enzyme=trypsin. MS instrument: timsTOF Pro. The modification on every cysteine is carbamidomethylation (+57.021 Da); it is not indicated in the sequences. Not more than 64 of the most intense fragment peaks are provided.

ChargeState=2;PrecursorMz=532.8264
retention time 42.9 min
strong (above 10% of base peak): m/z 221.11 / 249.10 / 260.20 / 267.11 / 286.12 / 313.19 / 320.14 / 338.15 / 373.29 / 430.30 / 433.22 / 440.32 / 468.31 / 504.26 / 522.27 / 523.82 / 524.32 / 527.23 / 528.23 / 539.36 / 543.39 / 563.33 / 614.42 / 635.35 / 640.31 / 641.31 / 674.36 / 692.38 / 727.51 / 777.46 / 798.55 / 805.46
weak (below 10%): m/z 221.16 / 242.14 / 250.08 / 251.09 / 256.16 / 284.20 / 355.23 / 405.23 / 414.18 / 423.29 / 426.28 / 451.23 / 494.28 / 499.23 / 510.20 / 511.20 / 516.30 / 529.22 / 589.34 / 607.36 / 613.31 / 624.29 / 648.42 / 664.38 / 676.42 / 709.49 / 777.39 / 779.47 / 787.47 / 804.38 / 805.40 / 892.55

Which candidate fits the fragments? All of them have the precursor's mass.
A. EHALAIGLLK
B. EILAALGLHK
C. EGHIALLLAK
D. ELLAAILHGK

(A)
Counting the matched b and y ions gives 15 for A, 1 for B, 1 for C and 1 for D.

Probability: 0.99
Interpreted peaks: 260.20 (y2 +LK), 373.29 (y3 +L), 430.30 (y4 +G), 543.39 (y5 +I), 614.42 (y6 +A), 727.51 (y7 +L), 798.55 (y8 +A), 468.31 (y9(2+) +H), 267.11 (b2 +EH), 338.15 (b3 +A), 451.23 (b4 +L), 522.27 (b5 +A), 635.35 (b6 +I), 692.38 (b7 +G), 805.46 (b8 +L), 249.10 (b2-H2O), 320.14 (b3-H2O), 433.22 (b4-H2O), 504.26 (b5-H2O), 674.36 (b7-H2O), 494.28 (a5), 607.36 (a6), 664.38 (a7), 777.46 (a8), 523.82 (p-H2O(2+)), 284.20 (int(IGL)), 355.23 (int(LAIG))